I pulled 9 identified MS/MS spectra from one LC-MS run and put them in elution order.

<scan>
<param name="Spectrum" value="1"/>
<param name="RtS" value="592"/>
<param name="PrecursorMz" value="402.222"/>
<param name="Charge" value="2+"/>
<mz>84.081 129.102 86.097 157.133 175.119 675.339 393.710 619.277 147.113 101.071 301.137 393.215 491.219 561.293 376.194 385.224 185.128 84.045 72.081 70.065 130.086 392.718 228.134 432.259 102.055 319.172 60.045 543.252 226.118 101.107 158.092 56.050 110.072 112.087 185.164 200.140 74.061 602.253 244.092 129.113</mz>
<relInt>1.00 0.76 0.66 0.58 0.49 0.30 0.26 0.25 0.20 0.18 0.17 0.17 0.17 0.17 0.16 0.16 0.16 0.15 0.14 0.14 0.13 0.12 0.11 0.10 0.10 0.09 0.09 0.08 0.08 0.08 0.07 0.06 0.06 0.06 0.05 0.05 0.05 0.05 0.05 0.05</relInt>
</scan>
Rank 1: KNELSGR (0.99)
Molecular formula: C32H58N12O12
Annotation: 60.045 [immonium S]; 84.045 [immonium E-H2O]; 84.081 [immonium K-NH3]; 86.097 [immonium L/I]; 101.107 [a1+]; 102.055 [immonium E]; 112.087 [immonium R-NH3]; 129.113 [immonium R]; 158.092 [y1-NH3+]; 175.119 [y1+]; 226.118 [b2-NH3+]; 319.172 [y3+]; 393.215 [p-H2O++]; 393.710 [p-NH3++]; 432.259 [y4+]; 561.293 [y5+]; 675.339 [y6+]

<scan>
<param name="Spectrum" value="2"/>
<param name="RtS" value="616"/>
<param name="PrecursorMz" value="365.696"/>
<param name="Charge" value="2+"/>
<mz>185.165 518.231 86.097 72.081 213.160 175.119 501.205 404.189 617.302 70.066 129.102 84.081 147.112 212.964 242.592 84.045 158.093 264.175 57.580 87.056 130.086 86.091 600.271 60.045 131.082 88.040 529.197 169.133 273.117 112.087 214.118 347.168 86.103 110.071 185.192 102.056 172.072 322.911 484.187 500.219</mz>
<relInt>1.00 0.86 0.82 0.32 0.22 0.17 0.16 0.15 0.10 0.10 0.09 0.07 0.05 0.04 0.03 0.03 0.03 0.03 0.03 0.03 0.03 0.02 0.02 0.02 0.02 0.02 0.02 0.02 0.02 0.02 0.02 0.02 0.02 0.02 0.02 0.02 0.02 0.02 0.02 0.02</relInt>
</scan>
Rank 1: LVNGGDR (0.99)
Molecular formula: C29H51N11O11
Annotation: 72.081 [immonium V]; 86.097 [immonium L/I]; 87.056 [immonium N]; 88.040 [immonium D]; 112.087 [immonium R-NH3]; 158.093 [y1-NH3+]; 172.072 [internal NG]; 175.119 [y1+]; 185.165 [a2+]; 213.160 [b2+]; 214.118 [internal VN]; 273.117 [y2-NH3+]; 347.168 [y3+]; 404.189 [y4+]; 500.219 [y5-H2O+]; 501.205 [y5-NH3+]; 518.231 [y5+]; 600.271 [y6-NH3+]; 617.302 [y6+]

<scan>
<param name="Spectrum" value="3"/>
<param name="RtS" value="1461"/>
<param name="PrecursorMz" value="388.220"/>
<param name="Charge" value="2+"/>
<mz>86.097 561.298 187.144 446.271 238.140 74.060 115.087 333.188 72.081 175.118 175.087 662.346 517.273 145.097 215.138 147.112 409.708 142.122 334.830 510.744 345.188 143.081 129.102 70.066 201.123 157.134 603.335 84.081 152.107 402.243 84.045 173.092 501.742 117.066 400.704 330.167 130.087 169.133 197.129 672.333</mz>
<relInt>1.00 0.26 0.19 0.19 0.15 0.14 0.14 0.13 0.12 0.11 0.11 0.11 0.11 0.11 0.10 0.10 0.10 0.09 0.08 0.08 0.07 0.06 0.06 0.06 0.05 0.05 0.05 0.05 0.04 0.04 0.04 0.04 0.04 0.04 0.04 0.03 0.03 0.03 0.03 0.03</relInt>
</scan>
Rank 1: LTDIGTR (0.98)
Molecular formula: C32H58N10O12
Annotation: 74.060 [immonium T]; 86.097 [immonium L/I]; 175.118 [y1+]; 187.144 [a2+]; 197.129 [b2-H2O+]; 215.138 [b2+]; 330.167 [b3+]; 333.188 [y3+]; 446.271 [y4+]; 561.298 [y5+]; 662.346 [y6+]

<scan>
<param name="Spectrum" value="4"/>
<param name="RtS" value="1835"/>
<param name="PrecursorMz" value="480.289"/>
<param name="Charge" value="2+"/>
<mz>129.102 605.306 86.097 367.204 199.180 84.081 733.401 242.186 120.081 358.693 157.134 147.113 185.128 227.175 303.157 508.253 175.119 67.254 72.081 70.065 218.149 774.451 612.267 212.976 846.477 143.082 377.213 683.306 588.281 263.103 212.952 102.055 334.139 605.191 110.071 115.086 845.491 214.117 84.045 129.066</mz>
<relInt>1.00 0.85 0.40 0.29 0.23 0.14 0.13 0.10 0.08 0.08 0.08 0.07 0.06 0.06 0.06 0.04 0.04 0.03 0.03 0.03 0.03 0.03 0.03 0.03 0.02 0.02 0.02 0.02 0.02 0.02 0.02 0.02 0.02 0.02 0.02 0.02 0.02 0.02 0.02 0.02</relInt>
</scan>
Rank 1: LLKPMTTR (0.99)
Molecular formula: C42H78N12O11S
Annotation: 70.065 [immonium P]; 84.081 [immonium K-NH3]; 86.097 [immonium L/I]; 175.119 [y1+]; 199.180 [a2+]; 218.149 [b4-NH3++]; 227.175 [b2+]; 242.186 [internal LK]; 303.157 [y5++]; 358.693 [y6-NH3++]; 367.204 [y6++]; 377.213 [y3+]; 508.253 [y4+]; 588.281 [y5-NH3+]; 605.306 [y5+]; 733.401 [y6+]; 846.477 [y7+]

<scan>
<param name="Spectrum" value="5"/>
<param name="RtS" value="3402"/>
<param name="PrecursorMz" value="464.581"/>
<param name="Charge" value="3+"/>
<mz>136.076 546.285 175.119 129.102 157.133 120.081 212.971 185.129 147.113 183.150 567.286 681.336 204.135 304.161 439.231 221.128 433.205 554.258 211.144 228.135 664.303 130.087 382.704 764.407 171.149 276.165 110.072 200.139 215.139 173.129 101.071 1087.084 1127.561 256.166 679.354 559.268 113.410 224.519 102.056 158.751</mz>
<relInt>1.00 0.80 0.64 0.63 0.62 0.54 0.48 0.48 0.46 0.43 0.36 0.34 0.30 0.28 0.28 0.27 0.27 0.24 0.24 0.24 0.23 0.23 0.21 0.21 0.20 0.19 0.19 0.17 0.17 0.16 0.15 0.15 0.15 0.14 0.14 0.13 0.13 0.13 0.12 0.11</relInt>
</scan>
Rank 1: IAAIDNLNQYTR (0.99)
Molecular formula: C60H98N18O20
Annotation: 101.071 [immonium Q]; 136.076 [immonium Y]; 157.133 [a2+]; 175.119 [y1+]; 185.129 [b2+]; 256.166 [b3+]; 276.165 [y2+]; 439.231 [y3+]; 567.286 [y4+]; 664.303 [y5-NH3+]; 681.336 [y5+]

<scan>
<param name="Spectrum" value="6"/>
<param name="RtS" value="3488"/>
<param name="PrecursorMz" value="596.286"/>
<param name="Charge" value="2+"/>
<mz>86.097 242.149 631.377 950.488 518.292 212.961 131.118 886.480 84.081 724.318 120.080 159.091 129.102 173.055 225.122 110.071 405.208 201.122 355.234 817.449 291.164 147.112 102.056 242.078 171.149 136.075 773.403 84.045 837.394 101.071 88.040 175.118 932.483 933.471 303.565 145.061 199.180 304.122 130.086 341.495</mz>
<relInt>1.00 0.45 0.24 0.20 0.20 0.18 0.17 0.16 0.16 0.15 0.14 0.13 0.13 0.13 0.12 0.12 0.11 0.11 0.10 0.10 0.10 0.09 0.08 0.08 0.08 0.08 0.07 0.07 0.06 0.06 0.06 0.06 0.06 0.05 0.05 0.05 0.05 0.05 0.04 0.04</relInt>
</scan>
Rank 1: DGSDWILNGSK (0.99)
Molecular formula: C51H78N14O19
Annotation: 84.081 [immonium K-NH3]; 86.097 [immonium L/I]; 88.040 [a1+]; 129.102 [y1-H2O+]; 130.086 [y1-NH3+]; 145.061 [a2+]; 147.112 [y1+]; 159.091 [immonium W]; 173.055 [b2+]; 242.078 [b3-H2O+]; 291.164 [y3+]; 405.208 [y4+]; 518.292 [y5+]; 631.377 [y6+]; 817.449 [y7+]; 932.483 [y8+]

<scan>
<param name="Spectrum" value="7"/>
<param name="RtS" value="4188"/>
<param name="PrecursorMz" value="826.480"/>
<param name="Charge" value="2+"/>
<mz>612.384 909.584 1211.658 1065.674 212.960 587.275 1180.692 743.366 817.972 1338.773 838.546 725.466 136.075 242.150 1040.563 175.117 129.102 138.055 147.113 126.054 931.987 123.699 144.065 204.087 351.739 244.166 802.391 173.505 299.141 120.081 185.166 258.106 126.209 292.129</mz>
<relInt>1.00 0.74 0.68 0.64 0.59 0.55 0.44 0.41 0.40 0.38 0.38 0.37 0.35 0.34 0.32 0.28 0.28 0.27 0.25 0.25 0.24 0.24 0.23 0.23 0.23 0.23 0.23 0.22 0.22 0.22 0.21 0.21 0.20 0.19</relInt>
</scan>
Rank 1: KGQSADGVAIIPVLQR (0.99)
Molecular formula: C72H126N22O22
Annotation: 175.117 [y1+]; 242.150 [internal LQ]; 587.275 [b6+]; 612.384 [y5+]; 725.466 [y6+]; 743.366 [b8+]; 817.972 [p-NH3++]; 838.546 [y7+]; 909.584 [y8+]; 1040.563 [b11+]; 1065.674 [y10+]; 1180.692 [y11+]; 1338.773 [y13+]

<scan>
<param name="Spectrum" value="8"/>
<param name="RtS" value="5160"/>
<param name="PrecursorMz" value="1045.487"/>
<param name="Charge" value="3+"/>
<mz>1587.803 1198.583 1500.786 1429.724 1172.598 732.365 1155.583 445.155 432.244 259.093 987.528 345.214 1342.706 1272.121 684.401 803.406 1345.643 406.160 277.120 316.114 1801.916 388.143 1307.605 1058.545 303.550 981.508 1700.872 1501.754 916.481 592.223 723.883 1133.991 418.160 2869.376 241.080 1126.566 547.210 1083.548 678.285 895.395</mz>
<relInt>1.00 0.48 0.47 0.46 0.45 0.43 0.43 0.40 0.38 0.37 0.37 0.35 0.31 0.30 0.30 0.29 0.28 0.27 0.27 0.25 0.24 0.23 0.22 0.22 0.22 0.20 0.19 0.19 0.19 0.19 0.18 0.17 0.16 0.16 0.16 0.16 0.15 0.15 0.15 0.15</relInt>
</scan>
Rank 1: GEEEFFSGSSFETISASGLNAALAHYSPTK (0.99)
Molecular formula: C139H204N34O49
Annotation: 241.080 [internal EE-H2O]; 259.093 [internal EE]; 277.120 [internal EF]; 316.114 [b3+]; 345.214 [y3+]; 406.160 [internal EEF]; 432.244 [y4+]; 445.155 [b4+]; 592.223 [b5+]; 732.365 [y6+]; 803.406 [y7+]; 916.481 [y8+]; 987.528 [y9+]; 1058.545 [y10+]; 1126.566 [y22++]; 1155.583 [y11-NH3+]; 1172.598 [y11+]; 1198.583 [y24++]; 1272.121 [y25++]; 1342.706 [y13+]; 1345.643 [y26++]; 1429.724 [y14+]; 1500.786 [y15+]; 1587.803 [y16+]; 1700.872 [y17+]; 1801.916 [y18+]

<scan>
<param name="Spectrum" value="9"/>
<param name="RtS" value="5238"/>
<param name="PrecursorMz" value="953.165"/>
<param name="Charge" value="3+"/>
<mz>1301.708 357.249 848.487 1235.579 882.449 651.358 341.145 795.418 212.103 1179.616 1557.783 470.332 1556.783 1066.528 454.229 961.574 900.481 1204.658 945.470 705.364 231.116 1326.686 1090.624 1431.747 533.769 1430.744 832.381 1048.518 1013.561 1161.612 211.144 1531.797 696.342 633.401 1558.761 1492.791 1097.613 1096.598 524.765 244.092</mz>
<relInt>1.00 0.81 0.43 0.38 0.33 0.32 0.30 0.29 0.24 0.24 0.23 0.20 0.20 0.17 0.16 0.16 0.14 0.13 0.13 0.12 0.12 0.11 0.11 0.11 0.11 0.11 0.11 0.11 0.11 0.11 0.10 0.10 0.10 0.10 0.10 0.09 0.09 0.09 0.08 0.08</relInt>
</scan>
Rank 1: IANLM[Oxidation]HVSPSLFTEPNEISQYLPIK (0.99)
Molecular formula: C130H205N31O39S
Annotation: 211.144 [internal LP]; 212.103 [internal PN]; 244.092 [internal NE]; 341.145 [internal EPN]; 357.249 [y3+]; 454.229 [internal PNEI]; 470.332 [y4+]; 524.765 [b10-H2O++]; 533.769 [b10++]; 633.401 [y5+]; 651.358 [y11++]; 696.342 [b6+]; 705.364 [b13-H2O++]; 795.418 [b7+]; 848.487 [y7+]; 882.449 [b8+]; 961.574 [y8+]; 1048.518 [b10-H2O+]; 1066.528 [b10+]; 1090.624 [y9+]; 1161.612 [b11-H2O+]; 1179.616 [b11+]; 1204.658 [y10+]; 1301.708 [y11+]; 1326.686 [b12+]; 1430.744 [y12+]; 1431.747 [y12+ 13C]; 1531.797 [y13+]; 1556.783 [b14+]; 1557.783 [b14+ 13C]

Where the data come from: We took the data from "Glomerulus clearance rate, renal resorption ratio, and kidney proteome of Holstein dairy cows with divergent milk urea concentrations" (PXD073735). The sample was prepared from Bos taurus. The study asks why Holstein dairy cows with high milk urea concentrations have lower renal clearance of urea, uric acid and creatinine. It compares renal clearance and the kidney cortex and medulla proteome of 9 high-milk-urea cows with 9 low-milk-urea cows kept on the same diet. Cleaved with trypsin. Source instrument: Q Exactive HF.